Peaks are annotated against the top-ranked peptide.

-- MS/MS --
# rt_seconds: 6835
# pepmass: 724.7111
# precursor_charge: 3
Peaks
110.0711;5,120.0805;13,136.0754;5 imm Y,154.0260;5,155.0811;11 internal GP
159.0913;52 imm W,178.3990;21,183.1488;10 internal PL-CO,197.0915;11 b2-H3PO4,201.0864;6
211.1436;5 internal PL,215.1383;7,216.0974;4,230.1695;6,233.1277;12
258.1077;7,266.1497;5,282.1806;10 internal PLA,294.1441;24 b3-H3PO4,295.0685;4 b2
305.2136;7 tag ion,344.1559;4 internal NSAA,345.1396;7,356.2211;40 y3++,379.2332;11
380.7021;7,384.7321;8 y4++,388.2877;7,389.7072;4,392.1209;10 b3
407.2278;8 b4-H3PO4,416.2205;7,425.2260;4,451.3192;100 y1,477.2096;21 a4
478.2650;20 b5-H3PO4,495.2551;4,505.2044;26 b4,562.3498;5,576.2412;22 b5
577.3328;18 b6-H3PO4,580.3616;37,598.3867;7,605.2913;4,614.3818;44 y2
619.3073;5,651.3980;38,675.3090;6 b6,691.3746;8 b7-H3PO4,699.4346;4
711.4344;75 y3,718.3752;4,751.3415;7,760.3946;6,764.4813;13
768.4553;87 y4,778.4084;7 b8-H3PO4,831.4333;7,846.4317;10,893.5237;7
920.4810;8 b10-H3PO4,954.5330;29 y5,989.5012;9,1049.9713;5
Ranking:
- (ac)-AT(ph)PLAVNSAASLWGPYK(tmtpro), probability 90%
Modifications: acetylation on the N-terminus, phosphorylation on T2 and a TMTpro tag on K17 | Precursor mass error: +5.8 ppm | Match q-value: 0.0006 | Source protein: Nuclear pore complex protein Nup205 (NUP205, Q92621) | Location: 2-18 | Taxon: Homo sapiens | Residues the ladder does not order: A1-T2, N7-L12

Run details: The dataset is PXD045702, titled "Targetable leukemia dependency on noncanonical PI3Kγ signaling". The sample was prepared from Homo sapiens. Sample conditions: extract: phosphopeptide enrichment (Fe-NTA). The sample was digested using trypsin. Data were collected with HCD fragmentation on Orbitrap Fusion Lumos.